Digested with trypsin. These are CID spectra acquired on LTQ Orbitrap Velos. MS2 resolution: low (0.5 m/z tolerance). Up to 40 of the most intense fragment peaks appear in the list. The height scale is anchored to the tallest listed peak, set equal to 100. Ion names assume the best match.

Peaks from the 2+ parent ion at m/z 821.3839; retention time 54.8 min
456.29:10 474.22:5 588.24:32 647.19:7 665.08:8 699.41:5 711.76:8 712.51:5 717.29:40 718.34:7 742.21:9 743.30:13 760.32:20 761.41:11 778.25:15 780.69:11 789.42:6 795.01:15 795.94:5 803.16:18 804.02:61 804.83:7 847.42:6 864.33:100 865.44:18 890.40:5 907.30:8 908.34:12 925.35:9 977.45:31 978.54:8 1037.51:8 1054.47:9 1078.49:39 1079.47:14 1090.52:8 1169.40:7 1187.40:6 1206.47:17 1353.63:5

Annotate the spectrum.
456.29 (y4-H2O), 474.22 (y4), 588.24 (y5), 647.19 (b6-H2O), 699.41 (y6-H2O), 711.76 (y12-H2O²⁺), 717.29 (y6), 718.34 (y6+i), 760.32 (b7-H2O), 761.41 (b7-H2O+i), 778.25 (b7), 847.42 (y7-NH3), 864.33 (y7), 865.44 (y7+i), 907.30 (b8-H2O), 908.34 (b8-NH3), 925.35 (b8), 977.45 (y8), 978.54 (y8+i), 1037.51 (b9-NH3), 1054.47 (b9), 1078.49 (y9), 1079.47 (y9+i), 1206.47 (y10), 1353.63 (y11)

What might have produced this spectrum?
- SNSFQTLFENQNGR, 99%

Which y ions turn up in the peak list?
y4, y5, y6, y7, y8, y9, y10 and y11.